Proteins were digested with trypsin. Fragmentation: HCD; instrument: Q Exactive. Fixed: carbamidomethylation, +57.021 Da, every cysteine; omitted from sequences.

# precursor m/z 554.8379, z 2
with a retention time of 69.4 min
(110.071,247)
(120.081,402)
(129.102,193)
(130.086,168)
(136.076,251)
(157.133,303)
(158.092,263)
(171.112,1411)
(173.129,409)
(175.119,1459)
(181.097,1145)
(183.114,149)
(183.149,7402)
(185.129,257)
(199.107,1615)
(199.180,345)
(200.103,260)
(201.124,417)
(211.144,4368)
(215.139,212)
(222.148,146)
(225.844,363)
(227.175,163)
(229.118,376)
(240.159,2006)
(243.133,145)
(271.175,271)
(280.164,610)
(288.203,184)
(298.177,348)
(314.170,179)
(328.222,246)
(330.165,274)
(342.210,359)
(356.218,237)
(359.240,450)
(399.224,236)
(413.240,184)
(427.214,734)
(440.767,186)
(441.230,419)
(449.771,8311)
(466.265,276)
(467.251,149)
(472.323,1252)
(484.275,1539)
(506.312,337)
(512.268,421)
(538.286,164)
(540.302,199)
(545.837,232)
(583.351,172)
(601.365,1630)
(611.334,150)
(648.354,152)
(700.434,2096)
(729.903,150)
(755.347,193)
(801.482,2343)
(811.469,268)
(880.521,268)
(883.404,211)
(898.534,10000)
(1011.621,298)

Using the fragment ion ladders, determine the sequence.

Precursor at m/z 554.8379 and 2+, hence neutral mass 1107.661 Da.

y fragments, read from the C-terminus, starting with one water and one proton (19.018):
y1 175.119: +156.101 = R
y2 288.203: +113.084 = L/I
y3 359.240: +71.037 = A
y4 472.323: +113.083 = L/I
y5 601.365: +129.042 = E
y6 700.434: +99.069 = V
y7 801.482: +101.048 = T
y8 898.534: +97.052 = P
y9 1011.621: +113.087 = L/I
Delta mass, final y ion to intact peptide (MH+): 97.05 = P

Answer: the peptide is PLPTVEIAIR, with calculated mass 1107.665 Da. Caveat: nothing in these steps tells L from I.

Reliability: 99%
Labelled peaks: internal IA-28 (157.133), y1-17 (158.092), internal PT-28 (171.112), internal TV-28 (173.129), y1 (175.119), internal PT-18 (181.097), internal TV-18 (183.114), a2 (183.149), internal IA (185.129), internal PT (199.107), internal TV (201.124), b2 (211.144), internal EI-28 (215.139), internal VE (229.118), internal EI (243.133), y2-17 (271.175), internal PTV-18 (280.164), y2 (288.203), internal PTV (298.177), internal EIA (314.170), internal TVE (330.165), y3-17 (342.210), y3 (359.240), internal VEIA (413.240), y8-18^2 (440.767), y8^2 (449.771), y4 (472.323), y9^2 (506.312), internal PTVEI (540.302), precursor-18^2 (545.837), y5-18 (583.351), y5 (601.365), internal PTVEIA (611.334), y6 (700.434), y7 (801.482), y8-18 (880.521), y8 (898.534), y9 (1011.621)